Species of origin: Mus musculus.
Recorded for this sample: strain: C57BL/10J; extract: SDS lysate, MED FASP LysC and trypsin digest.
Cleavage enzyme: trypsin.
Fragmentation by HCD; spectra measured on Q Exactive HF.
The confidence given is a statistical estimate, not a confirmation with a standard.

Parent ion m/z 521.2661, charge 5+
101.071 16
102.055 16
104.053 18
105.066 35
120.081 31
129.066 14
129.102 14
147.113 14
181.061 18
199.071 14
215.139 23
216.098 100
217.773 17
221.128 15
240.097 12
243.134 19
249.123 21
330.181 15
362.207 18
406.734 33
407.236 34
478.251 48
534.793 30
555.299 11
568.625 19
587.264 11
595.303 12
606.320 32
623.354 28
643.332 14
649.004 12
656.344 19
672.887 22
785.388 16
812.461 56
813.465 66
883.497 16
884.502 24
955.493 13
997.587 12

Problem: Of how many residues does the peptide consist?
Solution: The peptide has 23 residues.

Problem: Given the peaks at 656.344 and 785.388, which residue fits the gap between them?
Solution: The spacing of 129.044 matches glutamate (E), whose residue mass is 129.043.

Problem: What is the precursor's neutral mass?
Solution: A neutral mass of 2601.294 Da follows from (m/z − 1.00728) × 5.

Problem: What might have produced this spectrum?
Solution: LEQSEAQLGRGSFMLGLETHDRK (0.99)

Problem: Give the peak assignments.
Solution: {"147.11": "y1", "555.30": "y4", "656.34": "y5", "785.39": "y6", "955.49": "y8", "478.25": "y8²⁺", "534.79": "y9²⁺", "568.63": "y15³⁺", "606.32": "y16³⁺", "649.00": "y17³⁺", "243.13": "b2", "587.26": "b5", "129.10": "y1-H2O", "215.14": "a2", "101.07": "Imm-Q", "102.06": "Imm-E", "104.05": "Imm-M", "120.08": "Imm-F"}

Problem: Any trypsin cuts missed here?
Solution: 2 missed, following R10 and R22.

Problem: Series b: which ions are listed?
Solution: b2 and b5.